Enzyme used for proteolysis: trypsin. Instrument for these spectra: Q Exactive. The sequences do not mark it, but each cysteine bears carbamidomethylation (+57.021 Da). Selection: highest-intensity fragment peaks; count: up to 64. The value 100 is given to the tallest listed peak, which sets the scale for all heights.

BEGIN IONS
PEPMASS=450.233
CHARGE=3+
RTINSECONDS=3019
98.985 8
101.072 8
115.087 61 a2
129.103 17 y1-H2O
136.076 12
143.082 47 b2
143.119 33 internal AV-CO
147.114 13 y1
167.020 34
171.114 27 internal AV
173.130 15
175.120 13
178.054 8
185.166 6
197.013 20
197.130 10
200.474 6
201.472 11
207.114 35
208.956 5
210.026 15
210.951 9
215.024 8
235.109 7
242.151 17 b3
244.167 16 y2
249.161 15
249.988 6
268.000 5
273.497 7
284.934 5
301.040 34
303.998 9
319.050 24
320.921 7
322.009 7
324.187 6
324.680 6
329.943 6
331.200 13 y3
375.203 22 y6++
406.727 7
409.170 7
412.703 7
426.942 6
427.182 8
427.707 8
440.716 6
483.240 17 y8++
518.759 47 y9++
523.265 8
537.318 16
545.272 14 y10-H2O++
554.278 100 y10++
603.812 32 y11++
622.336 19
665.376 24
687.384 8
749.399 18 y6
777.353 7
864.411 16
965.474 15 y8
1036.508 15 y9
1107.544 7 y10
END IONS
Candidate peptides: {"AAVAATDFRDSPK": "almost certain"}
Modifications: none
Elemental formula: C58H93N17O20
Calculated monoisotopic mass: 1347.6783 Da
Matched intensity: 51%
Bond coverage: 8 of 12
Measured neutral mass: 1347.677 Da
Stretches of unproven order: T6-D7, F8-D10